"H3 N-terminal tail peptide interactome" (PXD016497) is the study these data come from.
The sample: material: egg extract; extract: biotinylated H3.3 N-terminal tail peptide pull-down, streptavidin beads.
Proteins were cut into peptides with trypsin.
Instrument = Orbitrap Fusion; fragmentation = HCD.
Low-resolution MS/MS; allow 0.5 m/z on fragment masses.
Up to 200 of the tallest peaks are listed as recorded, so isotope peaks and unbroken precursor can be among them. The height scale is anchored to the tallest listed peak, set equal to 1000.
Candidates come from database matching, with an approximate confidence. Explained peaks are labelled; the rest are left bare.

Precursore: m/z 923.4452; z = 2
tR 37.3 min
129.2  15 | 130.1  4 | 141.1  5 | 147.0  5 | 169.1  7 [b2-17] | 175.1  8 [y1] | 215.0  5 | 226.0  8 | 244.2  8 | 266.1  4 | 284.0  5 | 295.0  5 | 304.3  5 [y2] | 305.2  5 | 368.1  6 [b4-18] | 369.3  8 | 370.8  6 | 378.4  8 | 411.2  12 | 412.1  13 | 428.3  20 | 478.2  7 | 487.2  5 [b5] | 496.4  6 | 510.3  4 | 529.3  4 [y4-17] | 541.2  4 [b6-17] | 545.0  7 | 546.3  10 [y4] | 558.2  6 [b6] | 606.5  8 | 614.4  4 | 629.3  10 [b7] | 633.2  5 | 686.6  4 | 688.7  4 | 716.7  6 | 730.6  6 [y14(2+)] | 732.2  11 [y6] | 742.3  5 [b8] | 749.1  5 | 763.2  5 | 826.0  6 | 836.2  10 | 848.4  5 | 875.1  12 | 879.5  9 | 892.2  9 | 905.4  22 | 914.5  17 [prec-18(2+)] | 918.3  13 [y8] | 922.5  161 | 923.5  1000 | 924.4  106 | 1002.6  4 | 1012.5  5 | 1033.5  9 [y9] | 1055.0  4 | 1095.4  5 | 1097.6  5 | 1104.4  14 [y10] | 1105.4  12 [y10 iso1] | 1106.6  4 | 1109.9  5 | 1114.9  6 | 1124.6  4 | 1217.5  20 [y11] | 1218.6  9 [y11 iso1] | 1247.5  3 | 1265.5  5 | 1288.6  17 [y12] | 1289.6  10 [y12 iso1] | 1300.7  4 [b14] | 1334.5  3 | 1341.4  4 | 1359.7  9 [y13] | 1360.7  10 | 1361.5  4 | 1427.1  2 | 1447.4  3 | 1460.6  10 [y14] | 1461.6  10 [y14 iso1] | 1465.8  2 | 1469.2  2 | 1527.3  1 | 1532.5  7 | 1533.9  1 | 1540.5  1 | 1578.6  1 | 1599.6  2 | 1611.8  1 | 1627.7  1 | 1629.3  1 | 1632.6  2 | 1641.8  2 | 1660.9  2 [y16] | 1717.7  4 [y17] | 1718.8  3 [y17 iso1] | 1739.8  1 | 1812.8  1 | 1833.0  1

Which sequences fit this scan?
KGEATAALADADADLEER
Conf.: 0.99

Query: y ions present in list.
y1, y2, y4, y6, y8, y9, y10, y11, y12, y13, y14, y16 and y17.